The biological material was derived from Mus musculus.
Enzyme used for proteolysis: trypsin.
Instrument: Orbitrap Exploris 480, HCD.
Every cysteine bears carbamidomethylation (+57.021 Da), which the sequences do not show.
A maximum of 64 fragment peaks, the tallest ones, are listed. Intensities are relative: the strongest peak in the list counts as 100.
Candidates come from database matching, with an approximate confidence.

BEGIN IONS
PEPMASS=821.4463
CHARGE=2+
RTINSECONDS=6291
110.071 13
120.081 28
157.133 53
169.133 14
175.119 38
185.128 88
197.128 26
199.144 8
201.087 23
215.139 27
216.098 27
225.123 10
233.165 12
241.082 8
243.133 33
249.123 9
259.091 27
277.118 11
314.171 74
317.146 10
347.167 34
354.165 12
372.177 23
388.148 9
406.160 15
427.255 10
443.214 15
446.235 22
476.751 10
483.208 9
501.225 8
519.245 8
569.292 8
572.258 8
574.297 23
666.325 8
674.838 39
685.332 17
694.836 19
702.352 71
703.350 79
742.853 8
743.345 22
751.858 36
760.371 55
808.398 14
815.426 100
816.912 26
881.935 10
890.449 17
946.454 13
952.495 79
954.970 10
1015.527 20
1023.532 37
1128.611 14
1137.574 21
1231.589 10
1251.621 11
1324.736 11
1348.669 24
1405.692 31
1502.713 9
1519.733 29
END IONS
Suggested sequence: VVVIESVLCPSHFR, probability 55% or NARATLSSIRHM(+15.99)IR, probability 5%
Another sequence also explains some of the peaks.
Labelled peaks for the first candidate: H immonium at 110.071, F immonium at 120.081, y1 at 175.119, b2 at 199.144, y8 at 1015.527, y10 at 1231.589